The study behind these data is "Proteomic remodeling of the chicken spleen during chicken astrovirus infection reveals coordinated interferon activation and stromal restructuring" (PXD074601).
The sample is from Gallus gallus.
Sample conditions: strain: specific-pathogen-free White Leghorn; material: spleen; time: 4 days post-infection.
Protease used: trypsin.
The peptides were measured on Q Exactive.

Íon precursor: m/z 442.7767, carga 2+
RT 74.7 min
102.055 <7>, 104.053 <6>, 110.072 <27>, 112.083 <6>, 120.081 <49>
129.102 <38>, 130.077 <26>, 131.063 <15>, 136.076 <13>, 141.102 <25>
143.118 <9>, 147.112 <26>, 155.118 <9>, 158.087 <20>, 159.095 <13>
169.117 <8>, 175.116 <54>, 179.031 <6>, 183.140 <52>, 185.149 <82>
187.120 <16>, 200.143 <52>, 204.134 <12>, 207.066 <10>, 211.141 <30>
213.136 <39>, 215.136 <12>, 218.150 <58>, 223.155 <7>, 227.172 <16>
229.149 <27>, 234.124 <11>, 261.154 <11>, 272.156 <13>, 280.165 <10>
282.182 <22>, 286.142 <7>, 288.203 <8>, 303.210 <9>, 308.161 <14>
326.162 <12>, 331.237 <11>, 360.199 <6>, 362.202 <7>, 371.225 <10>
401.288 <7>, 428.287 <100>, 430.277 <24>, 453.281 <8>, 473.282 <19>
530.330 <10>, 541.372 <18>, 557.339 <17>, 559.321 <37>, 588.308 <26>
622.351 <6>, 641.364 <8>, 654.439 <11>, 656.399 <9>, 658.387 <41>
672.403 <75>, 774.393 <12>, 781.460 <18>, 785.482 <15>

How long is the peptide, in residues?
Peptide length = 8 residues.

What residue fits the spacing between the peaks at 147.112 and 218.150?
The step is 71.038; alanine (A) has residue mass 71.037 and matches it.

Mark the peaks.
147.112 → y1
218.150 → y2
331.237 → y3
428.287 → y4
541.372 → y5
129.102 → y1-H2O
102.055 → a1

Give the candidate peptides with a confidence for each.
- ETLLPIAK	0.98